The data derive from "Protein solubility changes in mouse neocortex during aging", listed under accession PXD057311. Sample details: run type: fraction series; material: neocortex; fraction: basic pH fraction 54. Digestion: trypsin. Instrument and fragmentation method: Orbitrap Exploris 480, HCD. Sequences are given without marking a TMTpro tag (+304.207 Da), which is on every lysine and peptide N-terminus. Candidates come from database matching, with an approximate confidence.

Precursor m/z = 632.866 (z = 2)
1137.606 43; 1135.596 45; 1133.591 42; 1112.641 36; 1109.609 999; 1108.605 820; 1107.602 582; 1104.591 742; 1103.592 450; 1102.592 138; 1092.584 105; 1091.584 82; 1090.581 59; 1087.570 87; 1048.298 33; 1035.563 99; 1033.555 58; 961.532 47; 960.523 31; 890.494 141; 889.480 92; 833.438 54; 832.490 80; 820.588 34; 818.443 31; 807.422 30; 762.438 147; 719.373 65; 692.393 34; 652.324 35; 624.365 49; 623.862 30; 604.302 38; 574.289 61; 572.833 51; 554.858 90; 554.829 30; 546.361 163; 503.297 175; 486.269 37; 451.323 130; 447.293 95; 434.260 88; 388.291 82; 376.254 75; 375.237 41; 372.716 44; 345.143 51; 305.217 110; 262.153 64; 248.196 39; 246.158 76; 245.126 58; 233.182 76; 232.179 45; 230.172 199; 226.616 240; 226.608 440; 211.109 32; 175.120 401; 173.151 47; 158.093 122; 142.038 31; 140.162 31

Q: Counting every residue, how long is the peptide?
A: Its length is 9 residues.

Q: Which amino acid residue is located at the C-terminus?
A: Residue: arginine (R).

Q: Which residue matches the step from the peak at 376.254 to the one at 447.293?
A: Delta = 71.039; match: alanine (A) (residue mass 71.037).

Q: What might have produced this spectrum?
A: AAVSEQLSR (confidence 99%)

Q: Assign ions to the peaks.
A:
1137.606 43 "none"; 1135.596 45 "none"; 1133.591 42 "none"; 1112.641 36 "none"; 1109.609 999 "none"; 1108.605 820 "none"; 1107.602 582 "none"; 1104.591 742 "none"; 1103.592 450 "none"; 1102.592 138 "none"; 1092.584 105 "none"; 1091.584 82 "none"; 1090.581 59 "none"; 1087.570 87 "none"; 1048.298 33 "none"; 1035.563 99 "none"; 1033.555 58 "none"; 961.532 47 "none"; 960.523 31 "none"; 890.494 141 "b6"; 889.480 92 "y8"; 833.438 54 "none"; 832.490 80 "none"; 820.588 34 "none"; 818.443 31 "y7"; 807.422 30 "none"; 762.438 147 "b5"; 719.373 65 "y6"; 692.393 34 "none"; 652.324 35 "none"; 624.365 49 "none"; 623.862 30 "parent-18^2+"; 604.302 38 "none"; 574.289 61 "none"; 572.833 51 "none"; 554.858 90 "none"; 554.829 30 "none"; 546.361 163 "b3"; 503.297 175 "y4"; 486.269 37 "y4-17"; 451.323 130 "none"; 447.293 95 "b2"; 434.260 88 "none"; 388.291 82 "none"; 376.254 75 "b1"; 375.237 41 "y3"; 372.716 44 "none"; 345.143 51 "internal SEQ"; 305.217 110 "whole tag"; 262.153 64 "y2"; 248.196 39 "none"; 246.158 76 "none"; 245.126 58 "y2-17"; 233.182 76 "none"; 232.179 45 "none"; 230.172 199 "none"; 226.616 240 "none"; 226.608 440 "none"; 211.109 32 "none"; 175.120 401 "y1"; 173.151 47 "none"; 158.093 122 "y1-17"; 142.038 31 "none"; 140.162 31 "none"

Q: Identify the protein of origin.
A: BTB/POZ domain-containing protein 8 (Btbd8, D3YUB6), residues 38 to 46.

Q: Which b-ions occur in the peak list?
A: b1, b2, b3, b5 and b6.